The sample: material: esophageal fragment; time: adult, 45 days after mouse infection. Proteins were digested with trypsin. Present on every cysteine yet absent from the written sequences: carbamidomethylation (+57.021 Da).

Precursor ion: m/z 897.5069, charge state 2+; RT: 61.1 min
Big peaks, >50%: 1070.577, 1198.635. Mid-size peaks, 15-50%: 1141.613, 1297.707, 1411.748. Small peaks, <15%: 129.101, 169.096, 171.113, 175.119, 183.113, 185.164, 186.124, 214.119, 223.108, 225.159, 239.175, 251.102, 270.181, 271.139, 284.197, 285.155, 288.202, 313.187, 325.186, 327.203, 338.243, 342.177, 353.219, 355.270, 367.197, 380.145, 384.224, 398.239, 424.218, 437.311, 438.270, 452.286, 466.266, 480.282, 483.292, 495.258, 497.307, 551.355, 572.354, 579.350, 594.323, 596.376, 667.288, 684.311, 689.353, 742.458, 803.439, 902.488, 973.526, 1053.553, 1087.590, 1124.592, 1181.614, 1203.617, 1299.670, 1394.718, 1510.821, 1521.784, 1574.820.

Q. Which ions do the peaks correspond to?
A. AP internal at 169.096 | b2 at 171.113 | y1 at 175.119 | VN-CO internal at 186.124 | VN internal at 214.119 | GIV internal at 270.181 | NVG internal at 271.139 | b3 at 284.197 | GIN internal at 285.155 | y2 at 288.202 | VNV internal at 313.187 | VGAP internal at 325.186 | IVN internal at 327.203 | NVGA internal at 342.177 | GIVN internal at 384.224 | INAV internal at 398.239 | b5-NH3 at 480.282 | b5 at 497.307 | y5 at 572.354 | b6-NH3 at 579.350 | b6 at 596.376 | y7 at 742.458 | y8 at 902.488 | y9 at 973.526 | y10-NH3 at 1053.553 | y10 at 1070.577 | y11-NH3 at 1124.592 | y11 at 1141.613 | y12-NH3 at 1181.614 | y12 at 1198.635 | y13 at 1297.707 | y14-NH3 at 1394.718 | y14 at 1411.748 | y15 at 1510.821

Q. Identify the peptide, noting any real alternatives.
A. IGIVNVGAPACGINAVIR
Match probability: 99%